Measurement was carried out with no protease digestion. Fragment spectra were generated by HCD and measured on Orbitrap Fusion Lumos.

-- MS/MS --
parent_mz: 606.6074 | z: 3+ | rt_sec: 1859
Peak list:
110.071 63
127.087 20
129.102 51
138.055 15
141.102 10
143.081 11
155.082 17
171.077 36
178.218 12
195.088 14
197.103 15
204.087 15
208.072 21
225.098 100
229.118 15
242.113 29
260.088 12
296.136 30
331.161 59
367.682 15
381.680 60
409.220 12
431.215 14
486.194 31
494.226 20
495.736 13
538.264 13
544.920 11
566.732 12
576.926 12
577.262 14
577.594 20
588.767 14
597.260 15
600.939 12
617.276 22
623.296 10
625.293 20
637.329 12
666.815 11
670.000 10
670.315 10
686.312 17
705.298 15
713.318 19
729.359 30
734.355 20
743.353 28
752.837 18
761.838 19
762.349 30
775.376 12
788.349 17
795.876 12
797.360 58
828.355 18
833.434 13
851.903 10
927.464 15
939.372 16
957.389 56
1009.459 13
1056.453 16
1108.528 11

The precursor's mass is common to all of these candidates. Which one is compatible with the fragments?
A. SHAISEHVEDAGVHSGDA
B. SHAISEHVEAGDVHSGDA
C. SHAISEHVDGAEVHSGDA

Result: A, SHAISEHVEDAGVHSGDA. Matched b and y ions by option: 20 for A, 18 for B and 16 for C.

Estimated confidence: 0.99
Labelled peaks: 486.194 -> y5, 713.318 -> y8, 828.355 -> y9, 957.389 -> y10, 1056.453 -> y11, 597.260 -> y12^2+, 705.298 -> y14^2+, 761.838 -> y15^2+, 797.360 -> y16^2+, 577.594 -> y17^3+, 225.098 -> b2, 296.136 -> b3, 409.220 -> b4, 625.293 -> b6, 762.349 -> b7, 381.680 -> b7^2+, 431.215 -> b8^2+, 495.736 -> b9^2+, 588.767 -> b11^2+, 617.276 -> b12^2+, 666.815 -> b13^2+, 939.372 -> y10-H2O, 752.837 -> y15-H2O^2+, 788.349 -> y16-H2O^2+, 197.103 -> a2, 734.355 -> a7, 600.939 -> p-NH3^3+, 229.118 -> internal VE, 260.088 -> internal SGD, 110.071 -> Imm-H